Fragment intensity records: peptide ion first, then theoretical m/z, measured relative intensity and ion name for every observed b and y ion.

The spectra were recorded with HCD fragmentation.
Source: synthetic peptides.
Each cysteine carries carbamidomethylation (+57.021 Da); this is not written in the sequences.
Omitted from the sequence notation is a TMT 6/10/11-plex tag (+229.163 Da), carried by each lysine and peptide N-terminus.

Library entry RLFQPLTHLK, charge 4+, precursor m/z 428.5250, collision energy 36
193.639	3	b1²⁺
250.181	1	b2²⁺
313.713	17	y3²⁺
323.716	7	b3²⁺
364.237	5	y4²⁺
376.276	100	y1
386.271	3	b1
387.745	80	b4²⁺
408.247	1	b8³⁺
436.271	58	b5²⁺
469.305	4	y6²⁺
489.360	99	y2
492.813	61	b6²⁺
543.337	50	b7²⁺
611.867	6	b8²⁺
626.419	13	y3
646.424	6	b3
727.466	4	y4
774.482	16	b4
984.619	4	b6
1085.667	4	b7

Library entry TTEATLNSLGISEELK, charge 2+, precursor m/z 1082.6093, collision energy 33
331.218	42	b1
376.276	100	y1
432.266	23	b2
489.360	61	y2
561.308	81	b3
618.402	41	y3
632.345	64	b4
733.393	75	b5
747.445	16	y4
834.477	95	y5
846.477	59	b6
947.561	16	y6
960.520	58	b7
1004.583	74	y7
1047.552	40	b8
1117.667	27	y8
1160.636	33	b9
1204.699	40	y9
1217.657	36	b10
1318.742	47	y10
1330.742	32	b11
1417.774	9	b12
1431.826	20	y11
1532.873	18	y12
1603.910	12	y13
1675.859	7	b14
1834.001	10	y15

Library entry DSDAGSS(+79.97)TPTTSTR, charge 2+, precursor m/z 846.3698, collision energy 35
175.119	44	y1
276.167	7	y2
345.197	40	b1
363.199	14	y3
432.229	12	b2
464.246	8	y4
547.256	100	b3
565.294	5	y5
618.293	17	b4
662.347	44	y6
675.315	21	b5
762.347	13	b6
763.394	33	y7

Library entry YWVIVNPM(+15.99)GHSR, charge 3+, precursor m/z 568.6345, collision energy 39
175.119	10	y1
262.151	5	y2
350.663	25	y6²⁺
393.234	18	b1
399.210	3	y3
456.231	22	y4
579.313	51	b2
603.267	7	y5
678.381	100	b3
700.320	20	y6
791.465	52	b4
814.362	5	y7
890.534	12	b5
913.431	4	y8
1004.577	4	b6

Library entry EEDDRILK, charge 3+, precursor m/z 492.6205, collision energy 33
359.213	3	b1
376.276	18	y1
379.776	28	y4²⁺
437.290	100	y5²⁺
437.709	8	b5²⁺
488.255	3	b2
489.360	9	y2
494.251	1	b6²⁺
494.803	2	y6²⁺
550.793	1	b7²⁺
559.324	2	y7²⁺
602.444	4	y3
603.282	27	b3
718.309	4	b4

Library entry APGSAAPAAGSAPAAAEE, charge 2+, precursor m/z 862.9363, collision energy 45
148.060	6	y1
277.103	3	y2
301.207	63	b1
398.260	3	b2
455.282	5	b3
542.314	28	b4
587.267	3	y6
613.351	63	b5
684.388	100	b6
781.441	2	b7
852.478	9	b8
923.515	5	b9
980.536	3	b10
1067.568	4	b11
1138.605	2	b12

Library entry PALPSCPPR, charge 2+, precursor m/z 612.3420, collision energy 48
175.119	50	y1
272.172	9	y2
327.223	7	b1
369.224	41	y3
398.260	100	b2
511.344	97	b3
529.255	8	y4
608.397	2	b4
616.287	3	y5
695.429	12	b5
713.340	26	y6
826.424	5	y7
855.460	3	b6
897.461	5	y8

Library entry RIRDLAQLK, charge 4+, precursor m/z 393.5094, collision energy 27
193.639	3	b1²⁺
245.184	4	y2²⁺
257.499	53	b4³⁺
295.194	5	b5³⁺
318.873	11	b6³⁺
328.232	2	b3²⁺
361.559	81	b7³⁺
376.276	100	y1
385.745	11	b4²⁺
399.254	13	b8³⁺
442.287	6	b5²⁺
477.806	21	b6²⁺
489.360	46	y2
541.835	51	b7²⁺
617.418	5	y3
801.540	7	y5

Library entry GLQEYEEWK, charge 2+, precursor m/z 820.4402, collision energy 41
287.192	100	b1
376.276	62	y1
400.276	70	b2
528.334	72	b3
562.355	47	y2
657.377	81	b4
691.398	20	y3
820.440	50	y4
949.483	34	b6
983.504	10	y5
1078.525	19	b7
1112.546	4	y6
1240.605	2	y7
1264.605	2	b8

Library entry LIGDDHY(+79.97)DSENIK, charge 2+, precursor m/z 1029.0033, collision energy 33
343.254	65	b1
376.276	77	y1
456.338	52	b2
489.360	23	y2
513.360	13	b3
603.403	32	y3
628.387	77	b4
657.800	5	y8²⁺
715.314	2	y9²⁺
727.806	3	b10²⁺
732.445	9	y4
743.414	100	b5
784.827	12	b11²⁺
801.338	7	y11²⁺
819.477	71	y5
841.369	4	b12²⁺
857.880	20	y12²⁺
880.473	15	b6
934.504	13	y6
1123.502	5	b7
1177.534	7	y7
1238.529	18	b8
1314.593	23	y8
1429.620	10	y9
1601.668	6	y11

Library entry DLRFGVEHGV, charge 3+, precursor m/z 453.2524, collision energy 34
118.086	7	y1
175.108	14	y2
221.108	3	y4²⁺
307.695	7	b3²⁺
312.167	7	y3
345.197	43	b1
381.229	1	b4²⁺
409.740	8	b5²⁺
458.281	3	b2
459.274	18	b6²⁺
507.280	8	y9²⁺
523.795	100	b7²⁺
592.325	5	b8²⁺
620.835	3	b9²⁺
1046.583	2	b7